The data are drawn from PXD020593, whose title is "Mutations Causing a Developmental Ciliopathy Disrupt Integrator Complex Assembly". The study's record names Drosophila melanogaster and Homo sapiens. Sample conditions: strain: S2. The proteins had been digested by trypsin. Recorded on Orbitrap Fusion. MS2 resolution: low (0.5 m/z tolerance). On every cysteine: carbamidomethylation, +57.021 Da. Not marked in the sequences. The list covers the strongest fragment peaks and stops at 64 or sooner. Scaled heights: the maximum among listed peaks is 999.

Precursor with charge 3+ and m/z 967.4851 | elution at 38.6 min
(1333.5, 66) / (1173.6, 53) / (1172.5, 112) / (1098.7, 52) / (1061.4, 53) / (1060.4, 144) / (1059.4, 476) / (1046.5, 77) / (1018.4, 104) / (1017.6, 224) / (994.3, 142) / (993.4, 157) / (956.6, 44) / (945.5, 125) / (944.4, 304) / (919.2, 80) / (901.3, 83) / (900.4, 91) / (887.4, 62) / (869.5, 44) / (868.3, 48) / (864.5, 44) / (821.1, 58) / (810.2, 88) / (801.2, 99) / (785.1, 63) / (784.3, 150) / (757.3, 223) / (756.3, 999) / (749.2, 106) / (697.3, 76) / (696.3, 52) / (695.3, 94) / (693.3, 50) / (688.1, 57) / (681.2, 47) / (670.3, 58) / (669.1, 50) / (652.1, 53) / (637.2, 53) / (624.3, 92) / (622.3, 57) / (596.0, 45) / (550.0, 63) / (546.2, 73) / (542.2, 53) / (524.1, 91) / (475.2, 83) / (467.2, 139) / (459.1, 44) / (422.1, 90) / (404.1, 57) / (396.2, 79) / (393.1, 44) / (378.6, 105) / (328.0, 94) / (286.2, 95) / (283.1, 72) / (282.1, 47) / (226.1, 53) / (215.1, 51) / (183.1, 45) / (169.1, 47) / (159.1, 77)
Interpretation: WFTDFLGPPSGQPAGGLIDGMPLAATQR
Confidence: 0.99
Modified residues: none; Elemental formula: C132H198N34O38S; Mass error: +0.3 ppm; Explained intensity: 54%; Backbone bonds with an ion: 13 of 27; Organism: Drosophila melanogaster; Precursor neutral mass: 2899.433 Da
Matched peaks:
(1333.5, 66) b(12) / (1173.6, 53) y(11) 13C / (1172.5, 112) y(11) / (1098.7, 52) ? / (1061.4, 53) ? / (1060.4, 144) y(10) 13C / (1059.4, 476) y(10) / (1046.5, 77) ? / (1018.4, 104) ? / (1017.6, 224) y(21)++ / (994.3, 142) ? / (993.4, 157) ? / (956.6, 44) ? / (945.5, 125) y(9) 13C / (944.4, 304) y(9) / (919.2, 80) ? / (901.3, 83) ? / (900.4, 91) ? / (887.4, 62) y(8) / (869.5, 44) ? / (868.3, 48) ? / (864.5, 44) ? / (821.1, 58) ? / (810.2, 88) b(6) / (801.2, 99) ? / (785.1, 63) ? / (784.3, 150) y(16)++ / (757.3, 223) y(7) 13C / (756.3, 999) y(7) / (749.2, 106) ? / (697.3, 76) b(5) / (696.3, 52) ? / (695.3, 94) ? / (693.3, 50) ? / (688.1, 57) ? / (681.2, 47) ? / (670.3, 58) ? / (669.1, 50) ? / (652.1, 53) ? / (637.2, 53) ? / (624.3, 92) ? / (622.3, 57) ? / (596.0, 45) ? / (550.0, 63) b(4) / (546.2, 73) y(5) / (542.2, 53) ? / (524.1, 91) ? / (475.2, 83) y(4) / (467.2, 139) ? / (459.1, 44) ? / (422.1, 90) ? / (404.1, 57) y(3) / (396.2, 79) ? / (393.1, 44) ? / (378.6, 105) y(7)++ / (328.0, 94) ? / (286.2, 95) y(2)-NH3 / (283.1, 72) ? / (282.1, 47) ? / (226.1, 53) ? / (215.1, 51) ? / (183.1, 45) ? / (169.1, 47) ? / (159.1, 77) ?